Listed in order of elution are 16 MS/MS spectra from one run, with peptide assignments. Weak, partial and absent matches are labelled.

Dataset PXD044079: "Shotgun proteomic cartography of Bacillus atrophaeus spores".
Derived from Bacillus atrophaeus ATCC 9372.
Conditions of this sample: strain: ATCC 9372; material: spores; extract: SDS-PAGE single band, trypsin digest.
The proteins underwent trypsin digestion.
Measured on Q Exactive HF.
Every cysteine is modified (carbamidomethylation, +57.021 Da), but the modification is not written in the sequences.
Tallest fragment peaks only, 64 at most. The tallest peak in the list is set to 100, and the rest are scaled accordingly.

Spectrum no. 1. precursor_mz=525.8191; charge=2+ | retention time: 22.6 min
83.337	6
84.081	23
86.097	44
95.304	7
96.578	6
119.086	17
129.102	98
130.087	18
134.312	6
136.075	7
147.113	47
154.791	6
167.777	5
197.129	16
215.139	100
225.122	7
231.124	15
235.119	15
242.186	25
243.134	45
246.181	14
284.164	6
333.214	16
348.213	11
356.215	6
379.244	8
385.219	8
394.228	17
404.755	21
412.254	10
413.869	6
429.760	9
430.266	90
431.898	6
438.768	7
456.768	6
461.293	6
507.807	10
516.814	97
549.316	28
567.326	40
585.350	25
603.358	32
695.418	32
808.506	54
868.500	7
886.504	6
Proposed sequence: EILKHPSVK
How sure: 99%
Matched intensity: 84%
Peaks accounted for: 147.113 is y1+ | 246.181 is y2+ | 333.214 is y3+ | 430.266 is y4+ | 567.326 is y5+ | 284.164 is y5++ | 695.418 is y6+ | 348.213 is y6++ | 808.506 is y7+ | 404.755 is y7++ | 461.293 is y8++ | 243.134 is b2+ | 356.215 is b3+ | 129.102 is y1-H2O+ | 130.087 is y1-NH3+ | 412.254 is y4-H2O+ | 549.316 is y5-H2O+ | 225.122 is b2-H2O+ | 603.358 is b5-H2O+ | 394.228 is b7-H2O++ | 886.504 is b8-H2O+ | 215.139 is a2+ | 516.814 is parent-H2O++ | 235.119 is internal HP | 242.186 is internal LK | 379.244 is internal LKH | 84.081 is imm. K-NH3 | 86.097 is imm. L/I

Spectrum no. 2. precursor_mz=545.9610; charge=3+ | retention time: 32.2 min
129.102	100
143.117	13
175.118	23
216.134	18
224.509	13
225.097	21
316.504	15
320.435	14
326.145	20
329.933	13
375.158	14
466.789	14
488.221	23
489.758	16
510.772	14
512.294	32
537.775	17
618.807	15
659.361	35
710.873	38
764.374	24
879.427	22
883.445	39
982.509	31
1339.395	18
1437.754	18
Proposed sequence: SKTSHIVSHFLSHR
How sure: 90%
Matched intensity: 38%
Peaks accounted for: 175.118 is y1+ | 512.294 is y4+ | 659.361 is y5+ | 883.445 is y7+ | 982.509 is y8+ | 710.873 is y12++ | 216.134 is b2+ | 326.145 is internal TSH

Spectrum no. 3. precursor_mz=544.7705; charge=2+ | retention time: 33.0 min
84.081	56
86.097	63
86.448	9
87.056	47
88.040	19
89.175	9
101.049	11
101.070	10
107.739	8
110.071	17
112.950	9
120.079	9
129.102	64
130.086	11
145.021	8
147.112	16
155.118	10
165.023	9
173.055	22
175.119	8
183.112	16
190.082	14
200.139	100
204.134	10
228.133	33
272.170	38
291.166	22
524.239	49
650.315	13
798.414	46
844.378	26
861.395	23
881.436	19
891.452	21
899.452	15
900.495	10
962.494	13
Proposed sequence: NLIRGEDTNG
How sure: 90%
Matched intensity: 49%
Peaks accounted for: 190.082 is y2+ | 861.395 is y8+ | 228.133 is b2+ | 798.414 is b7+ | 899.452 is b8+ | 173.055 is y2-NH3+ | 844.378 is y8-NH3+ | 881.436 is b8-H2O+ | 87.056 is a1+ | 200.139 is a2+ | 86.097 is imm. L/I | 88.040 is imm. D

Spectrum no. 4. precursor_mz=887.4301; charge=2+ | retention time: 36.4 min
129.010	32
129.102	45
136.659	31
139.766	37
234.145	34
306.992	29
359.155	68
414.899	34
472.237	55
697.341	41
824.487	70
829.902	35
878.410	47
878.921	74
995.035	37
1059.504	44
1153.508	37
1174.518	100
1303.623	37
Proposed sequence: DKDLKDTFNTSSSTSK
How sure: 90%
Matched intensity: 61%
Peaks accounted for: 234.145 is y2+ | 697.341 is y7+ | 1059.504 is y10+ | 1174.518 is y11+ | 829.902 is y15++ | 359.155 is b3+ | 472.237 is b4+ | 129.102 is y1-H2O+ | 878.410 is parent-H2O++ | 878.921 is parent-NH3++

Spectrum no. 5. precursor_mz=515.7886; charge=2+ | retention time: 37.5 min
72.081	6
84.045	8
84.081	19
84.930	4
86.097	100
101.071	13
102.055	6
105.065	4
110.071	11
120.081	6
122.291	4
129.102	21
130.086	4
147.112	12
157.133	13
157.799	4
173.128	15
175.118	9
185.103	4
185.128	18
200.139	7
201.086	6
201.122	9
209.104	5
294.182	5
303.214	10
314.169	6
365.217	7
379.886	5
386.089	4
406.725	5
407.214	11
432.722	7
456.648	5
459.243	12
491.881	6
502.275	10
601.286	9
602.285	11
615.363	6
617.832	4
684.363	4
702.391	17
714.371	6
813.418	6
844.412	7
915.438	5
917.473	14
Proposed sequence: LSQSLHAFK
How sure: 99%
Matched intensity: 64%
Peaks accounted for: 147.112 is y1+ | 294.182 is y2+ | 365.217 is y3+ | 502.275 is y4+ | 615.363 is y5+ | 702.391 is y6+ | 917.473 is y8+ | 459.243 is y8++ | 201.122 is b2+ | 129.102 is y1-H2O+ | 130.086 is y1-NH3+ | 813.418 is y7-NH3+ | 406.725 is y7-H2O++ | 407.214 is y7-NH3++ | 173.128 is a2+ | 209.104 is internal HA | 84.045 is imm. Q-NH3 | 84.081 is imm. K-NH3 | 86.097 is imm. L/I | 101.071 is imm. Q | 110.071 is imm. H | 120.081 is imm. F

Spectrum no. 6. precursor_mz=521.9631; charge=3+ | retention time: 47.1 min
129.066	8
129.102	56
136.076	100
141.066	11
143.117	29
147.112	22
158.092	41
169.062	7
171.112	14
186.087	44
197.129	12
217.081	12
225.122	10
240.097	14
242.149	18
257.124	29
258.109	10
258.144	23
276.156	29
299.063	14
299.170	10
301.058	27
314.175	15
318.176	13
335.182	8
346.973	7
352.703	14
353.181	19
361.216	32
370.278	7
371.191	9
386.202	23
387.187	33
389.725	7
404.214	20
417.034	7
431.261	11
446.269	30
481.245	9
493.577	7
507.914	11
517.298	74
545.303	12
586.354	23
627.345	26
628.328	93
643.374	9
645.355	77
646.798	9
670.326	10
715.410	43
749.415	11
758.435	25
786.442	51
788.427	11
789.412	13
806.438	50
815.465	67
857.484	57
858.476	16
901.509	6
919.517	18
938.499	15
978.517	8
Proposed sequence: KKLSEYGLQLQEK
How sure: 99%
Matched intensity: 63%
Peaks accounted for: 147.112 is y1+ | 276.156 is y2+ | 404.214 is y3+ | 517.298 is y4+ | 645.355 is y5+ | 758.435 is y6+ | 815.465 is y7+ | 978.517 is y8+ | 129.102 is b2++ | 370.278 is b3+ | 586.354 is b5+ | 749.415 is b6+ | 806.438 is b7+ | 919.517 is b8+ | 258.144 is y2-H2O+ | 386.202 is y3-H2O+ | 387.187 is y3-NH3+ | 627.345 is y5-H2O+ | 628.328 is y5-NH3+ | 314.175 is y5-H2O++ | 481.245 is y8-NH3++ | 788.427 is b7-H2O+ | 789.412 is b7-NH3+ | 901.509 is b8-H2O+ | 143.117 is internal GL-CO | 171.112 is internal GL | 217.081 is internal SE | 240.097 is internal QE-H2O | 242.149 is internal LQ | 258.109 is internal QE | 299.170 is internal GLQ | 353.181 is internal LQE-H2O | 371.191 is internal LQE | 136.076 is imm. Y
Probable co-eluting peptide: NAAAGLNLGGGK, 2+, precursor 521.79. Ions: 186.087 is b2+ | 257.124 is b3+ | 318.176 is y4+ | 431.261 is y5+ | 545.303 is y6+ | 715.410 is y8+ | 786.442 is y9+ | 857.484 is y10+

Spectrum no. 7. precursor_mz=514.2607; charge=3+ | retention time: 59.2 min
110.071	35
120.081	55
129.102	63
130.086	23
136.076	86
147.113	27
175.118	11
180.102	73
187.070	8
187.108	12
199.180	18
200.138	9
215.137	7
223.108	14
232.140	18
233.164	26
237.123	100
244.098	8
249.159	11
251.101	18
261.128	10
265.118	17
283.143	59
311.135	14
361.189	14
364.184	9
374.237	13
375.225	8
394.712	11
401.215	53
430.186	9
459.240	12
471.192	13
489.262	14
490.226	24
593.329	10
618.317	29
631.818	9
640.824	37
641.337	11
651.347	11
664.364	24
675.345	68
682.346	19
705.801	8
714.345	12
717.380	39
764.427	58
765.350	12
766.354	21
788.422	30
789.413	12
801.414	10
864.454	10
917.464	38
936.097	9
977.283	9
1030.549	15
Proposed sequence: IM[+15.9949]SYIEIGKEEGR
How sure: 99%
Matched intensity: 32%
Peaks accounted for: 175.118 is y1+ | 232.140 is y2+ | 361.189 is y3+ | 490.226 is y4+ | 618.317 is y5+ | 675.345 is y6+ | 788.422 is y7+ | 394.712 is y7++ | 917.464 is y8+ | 459.240 is y8++ | 1030.549 is y9+ | 640.824 is y11++ | 714.345 is y12++ | 261.128 is b2+ | 631.818 is y11-H2O++ | 682.346 is y12-CH4SO++ | 364.184 is internal SYI | 136.076 is imm. Y

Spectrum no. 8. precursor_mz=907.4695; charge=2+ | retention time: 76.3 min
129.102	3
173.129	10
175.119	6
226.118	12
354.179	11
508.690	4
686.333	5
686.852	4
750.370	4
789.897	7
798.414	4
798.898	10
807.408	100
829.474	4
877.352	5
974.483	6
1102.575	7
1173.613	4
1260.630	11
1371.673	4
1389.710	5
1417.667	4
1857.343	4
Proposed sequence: SIPQQSAKEVEEAIER
How sure: 90%
Matched intensity: 83%
Peaks accounted for: 175.119 is y1+ | 974.483 is y8+ | 1102.575 is y9+ | 1173.613 is y10+ | 1260.630 is y11+ | 807.408 is y14++ | 1371.673 is y12-NH3+ | 686.333 is y12-NH3++ | 750.370 is y13-NH3++ | 798.414 is y14-H2O++ | 798.898 is y14-NH3++ | 173.129 is a2+ | 226.118 is internal PQ | 354.179 is internal PQQ

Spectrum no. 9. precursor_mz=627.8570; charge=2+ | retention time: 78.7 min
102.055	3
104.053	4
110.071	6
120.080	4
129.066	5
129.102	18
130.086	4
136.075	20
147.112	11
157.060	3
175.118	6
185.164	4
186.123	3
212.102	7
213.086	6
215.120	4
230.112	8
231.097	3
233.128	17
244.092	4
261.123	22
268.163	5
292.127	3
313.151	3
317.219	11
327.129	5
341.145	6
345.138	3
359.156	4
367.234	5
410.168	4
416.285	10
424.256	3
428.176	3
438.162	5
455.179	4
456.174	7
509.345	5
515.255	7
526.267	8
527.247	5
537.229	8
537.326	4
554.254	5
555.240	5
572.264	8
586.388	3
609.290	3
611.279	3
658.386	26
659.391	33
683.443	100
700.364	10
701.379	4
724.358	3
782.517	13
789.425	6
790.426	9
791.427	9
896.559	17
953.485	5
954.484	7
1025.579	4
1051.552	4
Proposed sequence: AGTENVPGIVGLK
How sure: 99%
Matched intensity: 50%
Peaks accounted for: 147.112 is y1+ | 317.219 is y3+ | 416.285 is y4+ | 586.388 is y6+ | 683.443 is y7+ | 782.517 is y8+ | 896.559 is y9+ | 1025.579 is y10+ | 129.066 is b2+ | 230.112 is b3+ | 359.156 is b4+ | 572.264 is b6+ | 129.102 is y1-H2O+ | 130.086 is y1-NH3+ | 212.102 is b3-H2O+ | 341.145 is b4-H2O+ | 456.174 is b5-NH3+ | 554.254 is b6-H2O+ | 555.240 is b6-NH3+ | 213.086 is internal TE-H2O | 231.097 is internal TE | 244.092 is internal EN | 268.163 is internal PGI | 327.129 is internal TEN-H2O | 345.138 is internal TEN | 367.234 is internal VPGI | 424.256 is internal PGIVG | 102.055 is imm. E

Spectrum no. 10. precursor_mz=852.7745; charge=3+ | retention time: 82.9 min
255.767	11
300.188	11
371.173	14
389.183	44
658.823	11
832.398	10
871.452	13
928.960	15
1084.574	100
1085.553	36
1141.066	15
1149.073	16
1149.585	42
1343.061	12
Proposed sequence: MKEPTLDEAIEGQQQVTVDRLR
How sure: 60%
Peaks accounted for: 871.452 is y15++ | 928.960 is y16++ | 1084.574 is y19++ | 1149.073 is y20++ | 389.183 is b3+ | 371.173 is b3-H2O+ | 300.188 is internal VTV

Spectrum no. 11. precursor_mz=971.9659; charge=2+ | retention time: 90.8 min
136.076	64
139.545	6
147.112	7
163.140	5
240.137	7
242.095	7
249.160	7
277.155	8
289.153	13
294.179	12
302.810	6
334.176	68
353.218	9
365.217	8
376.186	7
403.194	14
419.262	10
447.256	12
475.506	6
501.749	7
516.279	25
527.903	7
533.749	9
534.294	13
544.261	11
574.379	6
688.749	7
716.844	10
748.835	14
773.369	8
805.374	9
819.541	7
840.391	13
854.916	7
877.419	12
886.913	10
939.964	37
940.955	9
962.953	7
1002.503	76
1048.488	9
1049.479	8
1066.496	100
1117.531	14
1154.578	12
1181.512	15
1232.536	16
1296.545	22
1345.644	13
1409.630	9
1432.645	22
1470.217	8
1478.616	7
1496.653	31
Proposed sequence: GLYLSIDDPEGM[+15.9949]RDAFK
How sure: 99%
Matched intensity: 62%
Peaks accounted for: 147.112 is y1+ | 294.179 is y2+ | 365.217 is y3+ | 840.391 is y7+ | 1066.496 is y9+ | 533.749 is y9++ | 1181.512 is y10+ | 1296.545 is y11+ | 1409.630 is y12+ | 1496.653 is y13+ | 748.835 is y13++ | 805.374 is y14++ | 886.913 is y15++ | 334.176 is b3+ | 447.256 is b4+ | 534.294 is b5+ | 877.419 is b8+ | 277.155 is y2-NH3+ | 1048.488 is y9-H2O+ | 1049.479 is y9-NH3+ | 501.749 is y9-CH4SO++ | 516.279 is b5-H2O+ | 419.262 is a4+ | 939.964 is parent-CH4SO++ | 962.953 is parent-H2O++ | 136.076 is imm. Y

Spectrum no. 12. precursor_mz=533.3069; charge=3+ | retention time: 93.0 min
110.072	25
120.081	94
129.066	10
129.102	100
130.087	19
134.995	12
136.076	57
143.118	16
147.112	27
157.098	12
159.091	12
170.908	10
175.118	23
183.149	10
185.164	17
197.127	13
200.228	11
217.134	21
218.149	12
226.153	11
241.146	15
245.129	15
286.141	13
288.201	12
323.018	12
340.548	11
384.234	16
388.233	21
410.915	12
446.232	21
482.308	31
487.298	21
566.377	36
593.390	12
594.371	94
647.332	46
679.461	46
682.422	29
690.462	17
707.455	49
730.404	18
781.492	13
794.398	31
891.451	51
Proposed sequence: RNIPILPFSADNIK
How sure: 99%
Matched intensity: 59%
Peaks accounted for: 147.112 is y1+ | 647.332 is y6+ | 794.398 is y7+ | 891.451 is y8+ | 446.232 is y8++ | 384.234 is b3+ | 241.146 is b4++ | 594.371 is b5+ | 707.455 is b6+ | 129.102 is y1-H2O+ | 130.087 is y1-NH3+ | 566.377 is a5+ | 679.461 is a6+ | 217.134 is internal PF-CO | 245.129 is internal PF | 120.081 is imm. F
Probable co-eluting peptide: GVEVSLPLPR, 2+, precursor 533.82. Ions: 157.098 is b2+ | 175.118 is y1+ | 286.141 is b3+ | 482.308 is y4+ | 682.422 is y6+ | 781.492 is y7+

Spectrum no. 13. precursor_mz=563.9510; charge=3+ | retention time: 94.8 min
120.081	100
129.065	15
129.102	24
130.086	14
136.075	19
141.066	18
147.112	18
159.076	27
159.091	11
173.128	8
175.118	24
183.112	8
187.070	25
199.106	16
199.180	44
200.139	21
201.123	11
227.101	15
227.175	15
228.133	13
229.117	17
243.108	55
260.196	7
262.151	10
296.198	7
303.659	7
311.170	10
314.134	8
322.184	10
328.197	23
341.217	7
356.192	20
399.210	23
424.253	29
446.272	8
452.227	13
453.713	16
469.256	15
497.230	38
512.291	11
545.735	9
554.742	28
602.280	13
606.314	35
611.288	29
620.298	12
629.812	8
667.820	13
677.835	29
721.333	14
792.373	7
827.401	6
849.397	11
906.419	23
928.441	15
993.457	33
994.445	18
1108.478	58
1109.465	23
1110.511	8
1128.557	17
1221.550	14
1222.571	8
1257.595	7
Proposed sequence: GANLIIDSGGADHFFR
How sure: 99%
Matched intensity: 66%
Peaks accounted for: 175.118 is y1+ | 322.184 is y2+ | 469.256 is y3+ | 606.314 is y4+ | 303.659 is y4++ | 721.333 is y5+ | 792.373 is y6+ | 849.397 is y7+ | 906.419 is y8+ | 453.713 is y8++ | 993.457 is y9+ | 497.230 is y9++ | 1108.478 is y10+ | 554.742 is y10++ | 1221.550 is y11+ | 667.820 is y12++ | 129.065 is b2+ | 243.108 is b3+ | 356.192 is b4+ | 611.288 is b13++ | 452.227 is y3-NH3+ | 545.735 is y10-H2O++ | 602.280 is b13-H2O++ | 328.197 is a4+ | 159.076 is internal AD-CO | 187.070 is internal AD | 199.180 is internal LI-CO | 200.139 is internal NL-CO | 201.123 is internal ID-CO | 227.175 is internal LI | 228.133 is internal NL | 229.117 is internal ID | 341.217 is internal NLI | 120.081 is imm. F

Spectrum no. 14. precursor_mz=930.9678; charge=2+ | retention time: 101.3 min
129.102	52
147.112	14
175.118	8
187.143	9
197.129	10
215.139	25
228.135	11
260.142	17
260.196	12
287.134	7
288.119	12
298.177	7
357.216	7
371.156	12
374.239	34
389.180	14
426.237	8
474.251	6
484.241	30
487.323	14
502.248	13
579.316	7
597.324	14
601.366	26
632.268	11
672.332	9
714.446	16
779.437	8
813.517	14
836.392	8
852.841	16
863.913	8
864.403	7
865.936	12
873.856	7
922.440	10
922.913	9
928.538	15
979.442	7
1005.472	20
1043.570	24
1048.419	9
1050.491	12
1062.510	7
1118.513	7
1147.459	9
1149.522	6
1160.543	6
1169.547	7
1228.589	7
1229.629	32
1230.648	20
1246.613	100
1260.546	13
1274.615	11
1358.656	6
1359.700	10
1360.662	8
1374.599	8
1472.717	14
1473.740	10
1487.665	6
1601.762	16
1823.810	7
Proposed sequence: MKENEWDDVININLK
How sure: 90%
Matched intensity: 43%
Peaks accounted for: 147.112 is y1+ | 260.196 is y2+ | 374.239 is y3+ | 487.323 is y4+ | 601.366 is y5+ | 714.446 is y6+ | 813.517 is y7+ | 928.538 is y8+ | 1043.570 is y9+ | 1229.629 is y10+ | 1472.717 is y12+ | 1601.762 is y13+ | 260.142 is b2+ | 389.180 is b3+ | 632.268 is b5+ | 1048.419 is b8+ | 1147.459 is b9+ | 1260.546 is b10+ | 1374.599 is b11+ | 1487.665 is b12+ | 129.102 is y1-H2O+ | 357.216 is y3-NH3+ | 922.440 is parent-NH3++

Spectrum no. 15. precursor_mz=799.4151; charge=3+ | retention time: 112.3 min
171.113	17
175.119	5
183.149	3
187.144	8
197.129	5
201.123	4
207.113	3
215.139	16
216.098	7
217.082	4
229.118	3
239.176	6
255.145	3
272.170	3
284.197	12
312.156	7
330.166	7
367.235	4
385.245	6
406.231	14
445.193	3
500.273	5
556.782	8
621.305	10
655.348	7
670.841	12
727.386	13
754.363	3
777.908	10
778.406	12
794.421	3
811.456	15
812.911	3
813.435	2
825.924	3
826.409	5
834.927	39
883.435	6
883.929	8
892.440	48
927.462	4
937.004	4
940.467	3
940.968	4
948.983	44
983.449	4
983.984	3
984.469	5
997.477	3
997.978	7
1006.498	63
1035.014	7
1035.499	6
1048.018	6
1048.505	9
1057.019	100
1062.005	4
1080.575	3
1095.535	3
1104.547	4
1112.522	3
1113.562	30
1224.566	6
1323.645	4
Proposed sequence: GIITDLDNTLVEWDRPNATPR
How sure: 99%
Matched intensity: 90%
Peaks accounted for: 175.119 is y1+ | 272.170 is y2+ | 655.348 is y6+ | 811.456 is y7+ | 406.231 is y7++ | 556.782 is y9++ | 621.305 is y10++ | 670.841 is y11++ | 727.386 is y12++ | 777.908 is y13++ | 834.927 is y14++ | 892.440 is y15++ | 948.983 is y16++ | 1006.498 is y17++ | 1057.019 is y18++ | 1113.562 is y19++ | 171.113 is b2+ | 284.197 is b3+ | 385.245 is b4+ | 500.273 is b5+ | 255.145 is y2-NH3+ | 794.421 is y7-NH3+ | 1095.535 is y9-NH3+ | 1224.566 is y10-NH3+ | 1323.645 is y11-NH3+ | 825.924 is y14-H2O++ | 826.409 is y14-NH3++ | 883.435 is y15-H2O++ | 883.929 is y15-NH3++ | 940.467 is y16-NH3++ | 997.978 is y17-NH3++ | 1048.018 is y18-H2O++ | 1048.505 is y18-NH3++ | 1104.547 is y19-H2O++ | 367.235 is b4-H2O+ | 187.144 is internal IT-CO | 197.129 is internal IT-H2O | 201.123 is internal DL-CO | 215.139 is internal IT | 216.098 is internal NT | 217.082 is internal TD | 229.118 is internal DL | 312.156 is internal ITD-H2O | 330.166 is internal ITD | 445.193 is internal TDLD | 778.406 is y13++ M+1 | 940.968 is y16-NH3++ M+1

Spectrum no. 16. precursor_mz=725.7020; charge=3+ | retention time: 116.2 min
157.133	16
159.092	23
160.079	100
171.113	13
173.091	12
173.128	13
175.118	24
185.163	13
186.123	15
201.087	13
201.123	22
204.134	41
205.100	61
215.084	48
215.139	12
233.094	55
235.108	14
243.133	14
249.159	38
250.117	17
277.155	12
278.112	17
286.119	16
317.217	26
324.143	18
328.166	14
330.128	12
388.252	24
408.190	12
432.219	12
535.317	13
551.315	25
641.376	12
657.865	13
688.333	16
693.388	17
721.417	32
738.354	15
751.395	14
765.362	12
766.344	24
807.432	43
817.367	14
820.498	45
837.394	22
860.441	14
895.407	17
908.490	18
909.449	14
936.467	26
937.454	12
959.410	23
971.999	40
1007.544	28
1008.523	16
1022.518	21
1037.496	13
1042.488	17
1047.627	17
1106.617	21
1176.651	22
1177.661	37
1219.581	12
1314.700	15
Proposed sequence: MTAEEIWHAVTVNAAYAIGK
How sure: 99%
Matched intensity: 41%
Peaks accounted for: 204.134 is y2+ | 317.217 is y3+ | 388.252 is y4+ | 551.315 is y5+ | 693.388 is y7+ | 807.432 is y8+ | 1007.544 is y10+ | 1106.617 is y11+ | 1177.661 is y12+ | 1314.700 is y13+ | 657.865 is y13++ | 971.999 is y18++ | 1022.518 is y19++ | 233.094 is b2+ | 186.123 is y2-H2O+ | 215.084 is b2-H2O+ | 286.119 is b3-H2O+ | 205.100 is a2+ | 330.128 is internal AEE | 159.092 is imm. W